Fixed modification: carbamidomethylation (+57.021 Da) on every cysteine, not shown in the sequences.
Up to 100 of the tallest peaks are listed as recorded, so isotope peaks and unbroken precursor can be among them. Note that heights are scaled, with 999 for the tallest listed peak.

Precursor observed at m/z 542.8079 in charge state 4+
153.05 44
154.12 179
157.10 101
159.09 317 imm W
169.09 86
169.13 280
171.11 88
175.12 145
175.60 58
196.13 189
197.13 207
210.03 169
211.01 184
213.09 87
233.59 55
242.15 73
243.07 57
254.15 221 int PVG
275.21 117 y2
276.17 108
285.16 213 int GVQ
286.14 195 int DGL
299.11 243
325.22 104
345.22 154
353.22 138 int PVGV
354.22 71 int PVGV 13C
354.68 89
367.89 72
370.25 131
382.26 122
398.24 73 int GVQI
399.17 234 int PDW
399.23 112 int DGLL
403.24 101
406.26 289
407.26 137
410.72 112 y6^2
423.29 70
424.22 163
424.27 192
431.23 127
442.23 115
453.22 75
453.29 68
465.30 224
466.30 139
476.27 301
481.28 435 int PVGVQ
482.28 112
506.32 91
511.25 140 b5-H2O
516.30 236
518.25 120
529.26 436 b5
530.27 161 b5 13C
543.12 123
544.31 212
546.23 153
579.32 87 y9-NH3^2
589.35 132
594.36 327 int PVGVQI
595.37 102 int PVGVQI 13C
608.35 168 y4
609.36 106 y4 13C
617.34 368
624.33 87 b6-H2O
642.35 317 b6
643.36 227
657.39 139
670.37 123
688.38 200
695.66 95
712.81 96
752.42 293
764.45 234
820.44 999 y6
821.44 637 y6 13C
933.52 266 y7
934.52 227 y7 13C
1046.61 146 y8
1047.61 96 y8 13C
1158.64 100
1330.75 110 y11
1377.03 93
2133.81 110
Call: DKDGLLPVGVQILPDWFKK (strong, 90%)
PTMs: none
Molecular formula: C103H162N24O27
Calculated mass: 2167.2041 Da
Explained intensity: 45%
Bonds covered: 8 of 18
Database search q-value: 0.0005
Precursor neutral mass: 2167.202 Da

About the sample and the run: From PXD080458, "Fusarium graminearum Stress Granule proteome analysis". Sampled organism(s): Fusarium graminearum. Sample details: extract: stress granule-enriched fraction. Digestion protease: trypsin. What were the spectra measured on? Q Exactive.